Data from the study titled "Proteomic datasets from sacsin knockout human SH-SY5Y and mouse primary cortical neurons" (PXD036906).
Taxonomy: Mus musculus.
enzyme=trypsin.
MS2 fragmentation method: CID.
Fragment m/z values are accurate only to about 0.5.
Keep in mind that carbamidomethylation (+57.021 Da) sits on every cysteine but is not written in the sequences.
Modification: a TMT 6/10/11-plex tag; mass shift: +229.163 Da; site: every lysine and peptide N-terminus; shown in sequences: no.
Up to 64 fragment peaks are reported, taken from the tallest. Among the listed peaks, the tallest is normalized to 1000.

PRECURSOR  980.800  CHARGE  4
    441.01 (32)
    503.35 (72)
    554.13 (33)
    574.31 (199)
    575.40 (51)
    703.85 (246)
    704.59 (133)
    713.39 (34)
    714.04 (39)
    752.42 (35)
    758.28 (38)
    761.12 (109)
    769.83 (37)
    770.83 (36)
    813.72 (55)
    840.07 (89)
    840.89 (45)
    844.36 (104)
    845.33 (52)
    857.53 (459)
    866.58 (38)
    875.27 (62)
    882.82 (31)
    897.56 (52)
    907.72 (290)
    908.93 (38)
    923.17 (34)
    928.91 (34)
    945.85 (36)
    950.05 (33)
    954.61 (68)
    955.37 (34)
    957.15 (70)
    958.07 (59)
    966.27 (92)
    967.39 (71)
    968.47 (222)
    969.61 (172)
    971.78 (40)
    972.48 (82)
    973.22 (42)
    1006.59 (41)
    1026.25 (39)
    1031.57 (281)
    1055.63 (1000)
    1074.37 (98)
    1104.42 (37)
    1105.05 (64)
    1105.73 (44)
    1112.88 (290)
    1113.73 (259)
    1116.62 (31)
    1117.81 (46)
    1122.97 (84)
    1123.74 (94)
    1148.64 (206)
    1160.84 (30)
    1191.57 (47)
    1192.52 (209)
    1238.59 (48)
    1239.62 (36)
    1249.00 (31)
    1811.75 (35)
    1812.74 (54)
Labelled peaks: 857.53 = y14²⁺; 907.72 = y15²⁺ +T; 957.15 = y16²⁺ +V; 1006.59 = y17²⁺ +V; 1055.63 = y18²⁺ +P; 1112.88 = y19²⁺ +D; 1148.64 = y20²⁺ +A; 503.35 = b3 +DSA; 574.31 = b4 +A; 758.28 = b6 +PS; 968.47 = b8 +PI; 1811.75 = b17; 897.56 = b17-H2O²⁺; 703.85 = y18³⁺ or y11²⁺; 575.40 = b4 M+1; 969.61 = b8 M+1
Putative peptide: DSAAPSPIPASDSLSADPVVTPLPLPLKPGEPGLR, 90%
Theoretical neutral mass: 3919.1712 Da; From protein: FK506-binding protein 15 (Fkbp15, Q6P9Q6); Measured neutral mass: 3919.171 Da